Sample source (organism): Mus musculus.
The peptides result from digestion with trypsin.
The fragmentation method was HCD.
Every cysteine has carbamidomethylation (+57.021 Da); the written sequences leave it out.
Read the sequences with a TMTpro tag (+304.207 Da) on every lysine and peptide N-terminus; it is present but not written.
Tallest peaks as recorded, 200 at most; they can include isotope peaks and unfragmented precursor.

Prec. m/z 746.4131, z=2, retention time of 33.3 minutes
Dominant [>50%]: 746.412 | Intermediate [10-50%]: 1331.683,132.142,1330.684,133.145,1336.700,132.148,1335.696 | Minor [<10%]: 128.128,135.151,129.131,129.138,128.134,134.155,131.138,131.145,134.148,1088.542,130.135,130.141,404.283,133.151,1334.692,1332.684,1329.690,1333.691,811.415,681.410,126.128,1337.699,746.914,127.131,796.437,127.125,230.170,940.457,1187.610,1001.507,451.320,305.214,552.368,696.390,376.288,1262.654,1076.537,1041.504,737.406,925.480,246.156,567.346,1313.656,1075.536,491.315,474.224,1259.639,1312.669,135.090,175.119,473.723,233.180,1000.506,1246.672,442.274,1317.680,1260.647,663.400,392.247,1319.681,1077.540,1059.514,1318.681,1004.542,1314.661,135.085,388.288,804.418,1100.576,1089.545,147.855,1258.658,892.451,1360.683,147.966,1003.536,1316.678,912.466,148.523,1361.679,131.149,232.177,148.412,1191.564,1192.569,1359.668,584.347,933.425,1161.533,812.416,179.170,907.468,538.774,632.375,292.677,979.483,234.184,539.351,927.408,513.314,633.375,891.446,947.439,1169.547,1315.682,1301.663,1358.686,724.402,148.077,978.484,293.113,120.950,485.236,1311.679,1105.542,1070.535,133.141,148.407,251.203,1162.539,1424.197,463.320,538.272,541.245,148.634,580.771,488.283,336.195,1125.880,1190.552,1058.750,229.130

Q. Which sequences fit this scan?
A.
1. VYEDETK (confidence 99%)

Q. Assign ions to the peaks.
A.
451.320 y(1)+
552.368 y(2)+
681.410 y(3)+
796.437 y(4)+
925.480 y(5)+
1088.542 y(6)+
404.283 b(1)+
567.346 b(2)+
696.390 b(3)+
811.415 b(4)+
940.457 b(5)+
1041.504 b(6)+
663.400 y(3)-H2O+
907.468 y(5)-H2O+
1070.535 y(6)-H2O+
376.288 a(1)+
539.351 a(2)+
912.466 a(5)+
737.406 parent-H2O++
746.412 parent++
305.214 intact tag
126.128 reporter ion
127.125 reporter ion
127.131 reporter ion
128.128 reporter ion
128.134 reporter ion
129.131 reporter ion
129.138 reporter ion
130.135 reporter ion
130.141 reporter ion
131.138 reporter ion
131.145 reporter ion
131.149 reporter ion
132.142 reporter ion
132.148 reporter ion
133.141 reporter ion
133.145 reporter ion
133.151 reporter ion
134.148 reporter ion
134.155 reporter ion
135.151 reporter ion
746.914 parent++ 13C
812.416 b(4)+ 13C
1089.545 y(6)+ 13C

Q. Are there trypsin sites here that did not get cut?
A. Missed cleavages: none.

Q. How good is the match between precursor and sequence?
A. Using the theoretical m/z of 746.4130, one obtains an error of +0.2 ppm.

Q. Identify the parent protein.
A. Paralemmin-1 (Palm, Q9Z0P4), residues 204 to 210.